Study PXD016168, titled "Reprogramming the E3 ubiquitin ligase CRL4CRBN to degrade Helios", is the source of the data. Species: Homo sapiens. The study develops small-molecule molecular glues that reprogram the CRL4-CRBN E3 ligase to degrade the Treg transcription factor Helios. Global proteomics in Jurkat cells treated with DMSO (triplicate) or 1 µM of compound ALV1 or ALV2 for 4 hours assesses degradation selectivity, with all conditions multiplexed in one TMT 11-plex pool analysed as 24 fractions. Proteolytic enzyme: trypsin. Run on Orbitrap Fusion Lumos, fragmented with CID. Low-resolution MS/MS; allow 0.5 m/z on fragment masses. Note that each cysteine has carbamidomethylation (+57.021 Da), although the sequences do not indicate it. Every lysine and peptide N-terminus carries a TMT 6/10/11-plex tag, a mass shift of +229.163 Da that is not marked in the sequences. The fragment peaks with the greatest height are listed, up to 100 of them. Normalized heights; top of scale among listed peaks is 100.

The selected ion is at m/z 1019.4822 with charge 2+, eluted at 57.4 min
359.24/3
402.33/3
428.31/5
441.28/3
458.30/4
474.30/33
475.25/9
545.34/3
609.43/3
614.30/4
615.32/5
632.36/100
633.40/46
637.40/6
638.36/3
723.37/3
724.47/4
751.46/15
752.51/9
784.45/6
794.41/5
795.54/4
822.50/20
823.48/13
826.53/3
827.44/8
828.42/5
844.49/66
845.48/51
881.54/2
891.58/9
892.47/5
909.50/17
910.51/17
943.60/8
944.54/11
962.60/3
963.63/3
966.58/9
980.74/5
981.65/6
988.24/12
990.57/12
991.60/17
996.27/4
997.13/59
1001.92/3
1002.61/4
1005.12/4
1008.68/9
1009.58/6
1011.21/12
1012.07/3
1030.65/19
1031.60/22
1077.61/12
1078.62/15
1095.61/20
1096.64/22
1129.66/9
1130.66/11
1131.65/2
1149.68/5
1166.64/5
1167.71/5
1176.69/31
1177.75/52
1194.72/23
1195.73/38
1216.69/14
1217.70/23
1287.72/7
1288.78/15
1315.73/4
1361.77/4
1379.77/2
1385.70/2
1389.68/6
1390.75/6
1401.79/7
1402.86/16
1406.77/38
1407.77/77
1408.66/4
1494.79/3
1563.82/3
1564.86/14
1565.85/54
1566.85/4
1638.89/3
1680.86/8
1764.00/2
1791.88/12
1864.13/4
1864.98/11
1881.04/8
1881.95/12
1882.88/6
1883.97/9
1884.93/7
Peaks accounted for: y_4 at 458.30, y_5 +S at 545.34, y_6 +S at 632.36, y_8 +PD at 844.49, y_9 +V at 943.60, y_10 +S at 1030.65, y_11 +V at 1129.66, y_12 +S at 1216.69, y_13 +A at 1287.72, y_14 +N at 1401.79, y_15 +Y at 1564.86, b_1 +T[Formyl] at 359.24, b_2 +D at 474.30, b_3 +Y at 637.40, b_4 +N at 751.46, b_5 +A at 822.50, b_6 +S at 909.50, b_7 +V at 1008.68, b_8 +S at 1095.61, b_9 +V at 1194.72, b_11 +PD at 1406.77, y_4-NH3 at 441.28, y_6-H2O at 614.30, y_6-NH3 at 615.32, y_8-H2O at 826.53, y_8-NH3 at 827.44, b_6-H2O at 891.58, b_7-H2O at 990.57, b_7-NH3 at 991.60, b_8-H2O at 1077.61, b_8-NH3 at 1078.62, b_9-H2O at 1176.69, b_9-NH3 at 1177.75, b_11-NH3 at 1389.68, b_13-NH3 at 1563.82, a_3 at 609.43, a_4 at 723.37, a_5 at 794.41, a_6 at 881.54, a_9 at 1166.64, b_2 M+1 at 475.25, y_6 M+1 at 633.40, b_3 M+1 at 638.36, b_5 M+1 at 823.48, y_8-NH3 M+1 at 828.42, b_7 M+1 at 1009.58, b_11-NH3 M+1 at 1390.75
Assignment: T[Formyl]DYNASVSVPDSSGPER
Assignment confidence: 90%
Competing matches: n/a
Modified residues: formylation on T1
Formula: C82[13C]4H133N22[15N]O34
Monoisotopic mass: 2036.9490 Da
Precursor error: +0.4 ppm
Cleavages seen: 12 of 16
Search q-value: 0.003
Protein match: Heterogeneous nuclear ribonucleoprotein K (HNRNPK, P61978)
Protein positions: 70-86
Protein's organism: Homo sapiens